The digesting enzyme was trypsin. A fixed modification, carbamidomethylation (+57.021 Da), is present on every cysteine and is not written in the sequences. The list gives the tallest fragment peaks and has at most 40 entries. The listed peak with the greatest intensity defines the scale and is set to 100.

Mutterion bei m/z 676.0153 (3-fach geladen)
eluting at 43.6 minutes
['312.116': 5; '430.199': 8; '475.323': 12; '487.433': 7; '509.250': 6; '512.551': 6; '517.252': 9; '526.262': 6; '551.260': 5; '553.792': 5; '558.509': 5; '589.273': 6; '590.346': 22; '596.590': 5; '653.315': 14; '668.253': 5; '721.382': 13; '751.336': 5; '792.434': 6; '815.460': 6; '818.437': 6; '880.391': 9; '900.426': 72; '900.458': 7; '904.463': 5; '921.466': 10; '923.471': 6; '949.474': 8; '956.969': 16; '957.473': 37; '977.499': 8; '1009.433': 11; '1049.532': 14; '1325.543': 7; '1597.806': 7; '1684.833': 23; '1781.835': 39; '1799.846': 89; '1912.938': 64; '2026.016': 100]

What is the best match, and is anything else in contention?
IIDSARSAYQEAMDISKK [0.99]

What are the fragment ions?
430.199 int(DSAR)
475.323 y4
590.346 y5
653.315 b12²⁺
721.382 y6
792.434 y7
900.426 y16²⁺
921.466 y8
956.969 y17²⁺
977.499 b9
1049.532 y9
1597.806 y14
1684.833 y15
1781.835 y16-H2O
1799.846 y16
1912.938 y17
2026.016 prec